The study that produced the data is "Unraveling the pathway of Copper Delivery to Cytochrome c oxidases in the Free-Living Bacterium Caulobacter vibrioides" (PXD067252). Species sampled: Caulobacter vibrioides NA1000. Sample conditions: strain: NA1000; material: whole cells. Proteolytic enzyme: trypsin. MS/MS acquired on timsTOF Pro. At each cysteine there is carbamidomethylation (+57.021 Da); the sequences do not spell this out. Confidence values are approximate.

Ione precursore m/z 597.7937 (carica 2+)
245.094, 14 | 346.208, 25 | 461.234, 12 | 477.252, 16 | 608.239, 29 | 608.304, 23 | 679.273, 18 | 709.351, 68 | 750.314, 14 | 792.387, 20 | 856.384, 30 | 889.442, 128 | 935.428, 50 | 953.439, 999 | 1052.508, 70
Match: AAVPM[+15.9949]TFDAAGK, confident, 99%
Chemical formula: C52H83N13O17S
Precursor mass error: -1.9 ppm
Backbone bonds with an ion: 7 of 11
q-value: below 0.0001
Source protein: Vitamin B12 receptor (CCNA_01826, A0A0H3C7I0)
Protein's organism: Caulobacter vibrioides
Precursor neutral mass: 1193.573 Da
Residues the ladder does not order: A9-K12
What each peak is: 346.208 [y4]; 461.234 [y5]; 608.304 [y6]; 709.351 [y7]; 856.384 [y8]; 953.439 [y9]; 1052.508 [y10]; 792.387 [y8-CH4SO]; 889.442 [y9-CH4SO]; 935.428 [y9-H2O]; 245.094 [PM[+15.9949] internal]; 608.239 [PM[+15.9949]TFD internal]; 679.273 [PM[+15.9949]TFDA internal]